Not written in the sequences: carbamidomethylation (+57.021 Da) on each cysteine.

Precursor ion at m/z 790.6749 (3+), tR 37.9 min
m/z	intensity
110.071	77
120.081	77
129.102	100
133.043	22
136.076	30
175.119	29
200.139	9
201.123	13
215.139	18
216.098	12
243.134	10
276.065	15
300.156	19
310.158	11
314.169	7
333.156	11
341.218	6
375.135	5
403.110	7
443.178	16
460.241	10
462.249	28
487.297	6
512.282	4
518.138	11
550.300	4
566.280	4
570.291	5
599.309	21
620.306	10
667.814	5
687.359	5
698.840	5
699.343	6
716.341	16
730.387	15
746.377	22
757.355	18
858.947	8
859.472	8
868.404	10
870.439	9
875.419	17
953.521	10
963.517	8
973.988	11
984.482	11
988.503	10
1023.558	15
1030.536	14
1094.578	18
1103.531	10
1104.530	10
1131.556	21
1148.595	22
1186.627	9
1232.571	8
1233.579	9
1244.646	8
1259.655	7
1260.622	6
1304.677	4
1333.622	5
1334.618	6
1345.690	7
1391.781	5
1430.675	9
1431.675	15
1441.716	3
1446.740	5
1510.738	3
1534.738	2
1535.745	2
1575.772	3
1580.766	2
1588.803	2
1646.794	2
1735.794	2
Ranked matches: {"EMCDVCETTLFNIHWVCR": "99%"}
Modified residues: only the fixed ones; Theoretical neutral mass: 2369.0061 Da; Precursor error: -1.4 ppm; Explained intensity: 32%; Bonds covered: 10 of 17; Protein match: Lysine-specific demethylase 3B (KDM3B, Q7LBC6); Taxon: Homo sapiens; Observed mass: 2369.003 Da
Assigned peaks: 175.119 = y1 | 757.355 = y5 | 870.439 = y6 | 984.482 = y7 | 1131.556 = y8 | 566.280 = y8 2+ | 1244.646 = y9 | 1345.690 = y10 | 1446.740 = y11 | 1575.772 = y12 | 1735.794 = y13 | 868.404 = y13 2+ | 403.110 = b3-H2O | 518.138 = b4-H2O | 375.135 = int CDV | 110.071 = immonium H | 120.081 = immonium F | 133.043 = immonium C(cam)

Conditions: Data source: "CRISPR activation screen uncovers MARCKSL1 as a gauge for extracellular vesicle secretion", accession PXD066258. The biological source of the sample is Homo sapiens. Digestion: trypsin. Frag. method: HCD.